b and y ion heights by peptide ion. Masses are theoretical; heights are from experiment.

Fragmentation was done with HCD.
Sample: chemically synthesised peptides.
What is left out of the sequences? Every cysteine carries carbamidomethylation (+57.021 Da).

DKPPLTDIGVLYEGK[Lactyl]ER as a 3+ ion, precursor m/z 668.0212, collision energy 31
175.119	71	y1
244.129	13	b2
438.235	10	b4
469.253	99	b9 2+
504.278	9	y3
551.319	5	b5
561.299	95	y4
561.793	9	y9 2+
618.335	17	y10 2+
652.366	17	b6
690.342	100	y5
721.382	8	b13 2+
726.372	15	y12 2+
767.393	23	b7
853.405	96	y6
879.967	19	y15 2+
880.477	26	b8
937.499	28	b9
966.489	17	y7
1036.567	32	b10
1149.651	13	b11

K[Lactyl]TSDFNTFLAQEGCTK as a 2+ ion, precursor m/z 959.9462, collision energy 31
147.113	24	y1
248.160	27	y2
302.171	100	b2
389.203	31	b3
465.213	18	y4
504.230	58	b4
563.774	3	b9 2+
594.255	2	y5
651.298	23	b5
722.314	1	y6
765.341	16	b6
866.389	12	b7
1013.457	4	b8
1197.579	7	b10
1325.637	1	b11
1454.680	1	b12

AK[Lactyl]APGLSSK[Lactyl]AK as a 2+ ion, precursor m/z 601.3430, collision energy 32
147.113	7	y1
218.150	1	y2
272.160	100	b2
343.198	51	b3
418.266	5	y3
430.248	23	y8 2+
465.766	7	y9 2+
497.272	1	b5
505.298	4	y4
565.824	1	y10 2+
592.330	14	y5
610.356	1	b6
705.414	3	y6
762.436	10	y7
784.420	2	b8
859.488	98	y8
930.525	48	y9
984.536	1	b9
1055.573	1	b10

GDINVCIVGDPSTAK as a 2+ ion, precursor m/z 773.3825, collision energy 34
147.113	30	y1
218.150	15	y2
286.140	16	b3
400.183	10	b4
499.251	9	b5
503.282	100	y5
675.331	26	y7
887.483	18	y9
1047.514	42	y10
1146.582	7	y11
1260.625	6	y12

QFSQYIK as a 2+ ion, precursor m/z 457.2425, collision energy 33
147.113	100	y1
260.197	42	y2
276.134	12	b2
363.166	13	b3
423.260	42	y3
491.225	2	b4
551.319	11	y4
638.351	76	y5
767.372	3	b6
785.419	11	y6